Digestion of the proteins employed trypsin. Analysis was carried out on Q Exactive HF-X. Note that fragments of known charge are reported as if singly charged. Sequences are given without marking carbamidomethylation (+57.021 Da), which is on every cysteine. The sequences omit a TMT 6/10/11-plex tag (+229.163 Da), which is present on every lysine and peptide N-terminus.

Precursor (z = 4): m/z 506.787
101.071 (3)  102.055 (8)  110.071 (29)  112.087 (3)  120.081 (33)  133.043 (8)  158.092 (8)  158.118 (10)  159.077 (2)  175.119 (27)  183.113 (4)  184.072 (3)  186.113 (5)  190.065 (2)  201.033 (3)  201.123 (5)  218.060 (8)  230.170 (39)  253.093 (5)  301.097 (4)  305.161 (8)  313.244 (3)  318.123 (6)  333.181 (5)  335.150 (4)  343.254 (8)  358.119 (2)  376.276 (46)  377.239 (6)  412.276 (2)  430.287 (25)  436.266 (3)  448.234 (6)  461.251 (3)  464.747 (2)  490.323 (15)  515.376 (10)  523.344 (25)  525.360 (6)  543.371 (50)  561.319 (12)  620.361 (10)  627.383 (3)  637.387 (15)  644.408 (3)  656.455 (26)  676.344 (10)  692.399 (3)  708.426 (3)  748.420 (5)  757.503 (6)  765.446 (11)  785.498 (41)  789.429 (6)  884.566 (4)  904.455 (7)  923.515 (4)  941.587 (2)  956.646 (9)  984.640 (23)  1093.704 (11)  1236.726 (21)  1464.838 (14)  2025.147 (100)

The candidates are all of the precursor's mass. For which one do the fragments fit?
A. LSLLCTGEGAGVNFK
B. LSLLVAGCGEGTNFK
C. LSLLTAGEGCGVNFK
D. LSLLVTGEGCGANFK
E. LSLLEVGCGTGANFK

Option E.

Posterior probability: 99%
Fragment matches: E immonium = 102.06; F immonium = 120.08; C(cam) immonium = 133.04; int. GT = 159.08; int. SL-H2O = 183.11; int. GC-CO = 190.07; int. SL = 201.12; int. GC = 218.06; cleaved tag = 230.17; b1 = 343.25; y1 = 376.28; b2-H2O = 412.28; b2 = 430.29; a3 = 515.38; y2 = 523.34; b3-H2O = 525.36; b3 = 543.37; y3-NH3 = 620.36; y3 = 637.39; b4 = 656.46; y4 = 708.43; y5-NH3 = 748.42; a5 = 757.50; y5 = 765.45; b5 = 785.50; b6 = 884.57; y7 = 923.52; b7 = 941.59